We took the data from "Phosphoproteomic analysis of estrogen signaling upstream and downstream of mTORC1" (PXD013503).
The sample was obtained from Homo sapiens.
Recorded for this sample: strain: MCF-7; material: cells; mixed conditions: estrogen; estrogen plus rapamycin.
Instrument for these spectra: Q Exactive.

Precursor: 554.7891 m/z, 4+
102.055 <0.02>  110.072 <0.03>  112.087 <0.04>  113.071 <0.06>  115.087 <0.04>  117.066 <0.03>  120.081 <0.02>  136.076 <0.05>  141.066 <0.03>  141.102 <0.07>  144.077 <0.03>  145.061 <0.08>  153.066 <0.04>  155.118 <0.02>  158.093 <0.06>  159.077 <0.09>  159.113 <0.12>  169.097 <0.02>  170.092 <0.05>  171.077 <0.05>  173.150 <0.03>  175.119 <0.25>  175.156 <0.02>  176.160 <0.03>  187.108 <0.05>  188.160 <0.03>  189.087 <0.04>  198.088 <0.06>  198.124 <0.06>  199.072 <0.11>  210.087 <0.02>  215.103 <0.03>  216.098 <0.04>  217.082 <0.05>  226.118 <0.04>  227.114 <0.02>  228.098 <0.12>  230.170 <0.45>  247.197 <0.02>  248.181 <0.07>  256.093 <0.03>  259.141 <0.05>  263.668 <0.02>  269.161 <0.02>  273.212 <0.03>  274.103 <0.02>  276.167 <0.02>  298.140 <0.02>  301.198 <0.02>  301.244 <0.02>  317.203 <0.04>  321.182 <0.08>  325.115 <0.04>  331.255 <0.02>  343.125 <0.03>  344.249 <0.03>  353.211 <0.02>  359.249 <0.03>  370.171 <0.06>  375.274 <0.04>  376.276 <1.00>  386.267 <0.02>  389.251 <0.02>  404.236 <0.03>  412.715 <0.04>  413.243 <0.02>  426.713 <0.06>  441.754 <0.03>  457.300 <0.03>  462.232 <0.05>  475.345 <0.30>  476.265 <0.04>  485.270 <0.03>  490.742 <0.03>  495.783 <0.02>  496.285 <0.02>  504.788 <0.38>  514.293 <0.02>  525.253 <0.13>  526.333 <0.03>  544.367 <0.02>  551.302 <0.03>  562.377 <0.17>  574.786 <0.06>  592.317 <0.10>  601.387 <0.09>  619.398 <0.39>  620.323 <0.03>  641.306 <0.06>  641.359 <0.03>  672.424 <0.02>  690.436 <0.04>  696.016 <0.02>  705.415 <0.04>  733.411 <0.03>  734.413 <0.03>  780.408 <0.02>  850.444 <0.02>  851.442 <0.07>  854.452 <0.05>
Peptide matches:
1. (tmt)-RAS(ph)DLAGSVDTGSAGSVK(tmt) 99%
Mods: a TMT 6/10/11-plex tag on the N-terminus, phosphorylation on S3 and a TMT 6/10/11-plex tag on K18
Formula: C83[13C]8H157N24[15N]2O35P
Mass error: +1.0 ppm
Intensity explained: 61%
Bond coverage: 10 of 17
Taxon: Homo sapiens
Observed mass: 2215.127 Da
Stretches of unproven order: R1-D4, S8-D10, T11-S13
Peak assignments: 376.28 = y1, 230.17 = intact tag, 619.40 = y4, 475.35 = y2, 562.38 = y3, 525.25 = b8-H2O^2, 159.11 = SV-CO internal, 199.07 = DT-H2O internal, 592.32 = b10-H3PO4^2, 601.39 = y4-H2O, 159.08 = TG internal, 321.18 = b4-H3PO4^2, 145.06 = GS internal, 426.71 = b5^2, 574.79 = b9-H2O^2, 198.09 = AGS-H2O internal, 370.17 = b4^2, 641.31 = b10^2, 462.23 = b6^2, 217.08 = DT internal, 187.11 = SV internal, 216.10 = AGS internal, 690.44 = y5, 189.09 = DT-CO internal, 112.09 = Imm-R-NH3, 526.33 = b3-H3PO4, 490.74 = b7^2, 359.25 = y1-NH3, 215.10 = VD internal, 641.36 = b4-H3PO4, 256.09 = DTG-H2O internal, 117.07 = GS-CO internal, 441.75 = b7-H3PO4^2, 141.07 = TG-H2O internal, 485.27 = b8-H3PO4^2, 301.20 = y4-H2O^2, 413.24 = b6-H3PO4^2, 263.67 = b3-H3PO4^2, 169.10 = SV-H2O internal, 544.37 = y3-H2O, 672.42 = y5-H2O, 274.10 = DTG internal